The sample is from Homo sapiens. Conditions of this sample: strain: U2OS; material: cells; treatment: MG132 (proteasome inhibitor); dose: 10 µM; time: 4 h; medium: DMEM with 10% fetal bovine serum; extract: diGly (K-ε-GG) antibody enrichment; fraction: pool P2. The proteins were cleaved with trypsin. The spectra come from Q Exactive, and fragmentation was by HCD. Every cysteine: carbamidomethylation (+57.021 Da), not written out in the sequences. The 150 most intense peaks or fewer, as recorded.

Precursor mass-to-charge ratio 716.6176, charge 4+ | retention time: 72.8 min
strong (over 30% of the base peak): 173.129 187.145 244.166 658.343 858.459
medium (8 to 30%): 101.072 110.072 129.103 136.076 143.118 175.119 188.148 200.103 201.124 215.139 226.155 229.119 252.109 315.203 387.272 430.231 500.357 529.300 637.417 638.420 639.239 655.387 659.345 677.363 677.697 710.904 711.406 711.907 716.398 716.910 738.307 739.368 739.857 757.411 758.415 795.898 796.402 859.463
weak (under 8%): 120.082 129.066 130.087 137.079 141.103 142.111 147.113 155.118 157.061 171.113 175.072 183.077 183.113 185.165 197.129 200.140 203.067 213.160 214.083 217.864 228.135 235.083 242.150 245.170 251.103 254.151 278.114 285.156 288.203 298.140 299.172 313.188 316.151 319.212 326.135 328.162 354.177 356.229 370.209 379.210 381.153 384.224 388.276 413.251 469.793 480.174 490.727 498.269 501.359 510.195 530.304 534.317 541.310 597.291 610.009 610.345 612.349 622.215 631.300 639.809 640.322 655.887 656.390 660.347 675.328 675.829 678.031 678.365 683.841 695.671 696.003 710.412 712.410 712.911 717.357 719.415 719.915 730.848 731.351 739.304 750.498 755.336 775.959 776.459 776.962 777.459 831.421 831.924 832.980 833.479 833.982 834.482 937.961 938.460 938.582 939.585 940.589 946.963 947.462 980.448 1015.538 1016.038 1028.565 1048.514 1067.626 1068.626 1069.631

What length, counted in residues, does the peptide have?
26 amino acid residues.

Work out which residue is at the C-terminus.
Lysine, K.

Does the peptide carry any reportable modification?
Yes, specifically a diglycine remnant of ubiquitin on K7.

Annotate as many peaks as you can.
Imm-Q = 101.072 | Imm-H = 110.072 | y1-H2O = 129.103 | y1-NH3 = 130.087 | y1 = 147.113 | y2-H2O = 226.155 | b2-NH3 = 235.083 | y2 = 244.166 | y2 M+1 = 245.170 | b2 = 252.109 | internal GLQ = 299.172 | internal LQA = 313.188 | y3 = 315.203 | internal QAQ = 328.162 | internal GLQA = 370.209 | y7 2+ = 379.210 | b3 = 381.153 | internal AQIA = 384.224 | internal K(+114.04)GL = 413.251 | y4 = 430.231 | b7 2+ = 490.727 | b4 = 510.195 | y5 = 529.300 | y5 M+1 = 530.304 | internal K(+114.04)GLQ = 541.310 | b5-NH3 = 622.215 | b10-NH3 2+ = 631.300 | b5 = 639.239 | b10 2+ = 639.809 | y6 = 658.343 | y6 M+1 = 659.345 | y6 M+2 = 660.347 | b11 2+ = 675.328 | b11 2+ M+1 = 675.829 | b12-NH3 2+ = 730.848 | b12-NH3 2+ M+1 = 731.351 | b6 = 738.307 | y7 = 757.411 | y7 M+1 = 758.415 | b13 2+ = 795.898 | b13 2+ M+1 = 796.402 | b14 2+ = 831.421 | b14 2+ M+1 = 831.924 | y8 = 858.459 | y8 M+1 = 859.463 | b17-H2O 2+ = 937.961 | b17-H2O 2+ M+1 = 938.460 | b17 2+ = 946.963 | b17 2+ M+1 = 947.462 | b7 = 980.448 | y10 = 1028.565

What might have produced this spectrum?
NHEEEVK(+114.04)GLQAQIASSGLTVEVDAPK
Estimated confidence: confident

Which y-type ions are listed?
y1, y2, y3, y4, y5, y6, y7, y8 and y10.

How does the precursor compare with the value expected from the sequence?
Error +1.9 ppm vs. calculated m/z 716.6163.

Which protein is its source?
Keratin, type I cytoskeletal 18 (KRT18, P05783), residues 216 to 241.